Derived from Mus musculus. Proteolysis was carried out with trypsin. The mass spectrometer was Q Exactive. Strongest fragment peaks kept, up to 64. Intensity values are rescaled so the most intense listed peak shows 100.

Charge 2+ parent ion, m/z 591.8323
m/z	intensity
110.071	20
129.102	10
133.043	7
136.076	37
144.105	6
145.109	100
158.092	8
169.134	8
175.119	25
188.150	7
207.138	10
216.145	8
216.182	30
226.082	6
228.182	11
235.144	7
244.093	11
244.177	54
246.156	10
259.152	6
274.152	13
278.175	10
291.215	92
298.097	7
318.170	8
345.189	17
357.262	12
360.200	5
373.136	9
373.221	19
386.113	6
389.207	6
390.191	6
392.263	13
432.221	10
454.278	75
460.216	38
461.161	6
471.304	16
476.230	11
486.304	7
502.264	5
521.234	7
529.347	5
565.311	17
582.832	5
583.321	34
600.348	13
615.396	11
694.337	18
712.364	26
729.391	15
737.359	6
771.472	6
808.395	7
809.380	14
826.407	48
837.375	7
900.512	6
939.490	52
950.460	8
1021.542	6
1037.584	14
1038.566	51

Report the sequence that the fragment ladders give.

The 2+ precursor ion, m/z 591.8323, has neutral mass 1181.650 Da.

y series, reading in from the C-terminus, initial value water plus a proton (19.018):
y1 291.215: +272.197 = K(+144.10)
y2 454.278: +163.063 = Y
y3 583.321: +129.043 = E
y4 712.364: +129.043 = E
y5 826.407: +114.043 = N
y6 939.490: +113.083 = L/I
Difference between MH+ and the last y ion: 243.17 = V with the terminal +144.10

Start at 1.007 (a proton) and follow the b series from the N-terminus:
b1 244.177: +243.170 = V with the terminal +144.10
b2 357.262: +113.085 = L/I
b3 471.304: +114.042 = N
b4 600.348: +129.044 = E
b5 729.391: +129.043 = E
Difference between MH+ less water and the last b ion: 435.26 = a gap that could be K(+144.10) + Y

The matched peptide is [+144.1021]-VINEEYK[+144.1021], calculated mass 1181.654 Da. The masses do not tell L from I, so that choice is not read from the ladders.

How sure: high
Matched peaks:
145.109: intact tag
291.215: y1
454.278: y2
244.177: b1
939.490: y6
826.407: y5
136.076: imm(Y)
583.321: y3
216.182: a1
712.364: y4
565.311: y3-H2O
471.304: b3
729.391: b5
809.380: y5-NH3
600.348: b4
357.262: b2
244.093: int. NE
373.136: int. NEE
808.395: y5-H2O
226.082: int. NE-H2O
582.832: p-H2O++